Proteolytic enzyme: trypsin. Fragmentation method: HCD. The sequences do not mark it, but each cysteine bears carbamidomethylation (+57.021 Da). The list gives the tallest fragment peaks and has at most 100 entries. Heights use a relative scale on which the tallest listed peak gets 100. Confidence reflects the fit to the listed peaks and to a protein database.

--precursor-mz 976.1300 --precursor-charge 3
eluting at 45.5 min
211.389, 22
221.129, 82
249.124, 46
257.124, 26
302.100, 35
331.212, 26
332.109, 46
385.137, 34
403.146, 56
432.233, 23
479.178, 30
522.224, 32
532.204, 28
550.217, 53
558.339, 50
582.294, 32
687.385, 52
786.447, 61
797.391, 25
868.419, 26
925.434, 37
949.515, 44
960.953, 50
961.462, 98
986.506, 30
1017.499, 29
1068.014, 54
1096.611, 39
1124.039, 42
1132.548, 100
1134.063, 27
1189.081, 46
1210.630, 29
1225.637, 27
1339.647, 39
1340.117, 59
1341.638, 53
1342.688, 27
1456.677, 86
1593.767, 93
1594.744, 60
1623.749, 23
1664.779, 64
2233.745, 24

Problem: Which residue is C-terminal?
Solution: Residue: arginine (R).

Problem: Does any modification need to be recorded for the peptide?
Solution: The answer is no.

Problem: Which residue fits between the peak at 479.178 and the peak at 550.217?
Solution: The distance between the peaks is 71.039, which fits the residue mass of alanine (A), 71.037.

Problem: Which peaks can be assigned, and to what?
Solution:
331.212,y(3)
558.339,y(5)
687.385,y(6)
786.447,y(7)
949.515,y(8)
1210.630,y(10)
1341.638,y(11)
1456.677,y(12)
1593.767,y(13)
797.391,y(13)²⁺
1664.779,y(14)
868.419,y(15)²⁺
925.434,y(16)²⁺
960.953,y(17)²⁺
1017.499,y(18)²⁺
1068.014,y(19)²⁺
1132.548,y(20)²⁺
1189.081,y(21)²⁺
1339.647,y(24)²⁺
249.124,b(2)
479.178,b(4)
550.217,b(5)
1124.039,y(20)-NH3²⁺
532.204,b(5)-H2O
221.129,a(2)
522.224,a(5)
257.124,int ANA
302.100,int DDA
332.109,int TDD
403.146,int TDDA
961.462,y(17)²⁺+i

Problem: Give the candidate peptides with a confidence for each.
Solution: {"FTDDAIETIANAAHDMNFYVENIGVR": "99%"}

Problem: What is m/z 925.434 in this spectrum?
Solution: m/z 925.434 is identified as y(16)²⁺, representing the last 16 residues (NAAHDMNFYVENIGVR), charge 2+.

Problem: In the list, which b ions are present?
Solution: b2, b4 and b5.

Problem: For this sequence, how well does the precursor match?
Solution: A theoretical m/z of 976.1274 puts the error at +2.7 ppm.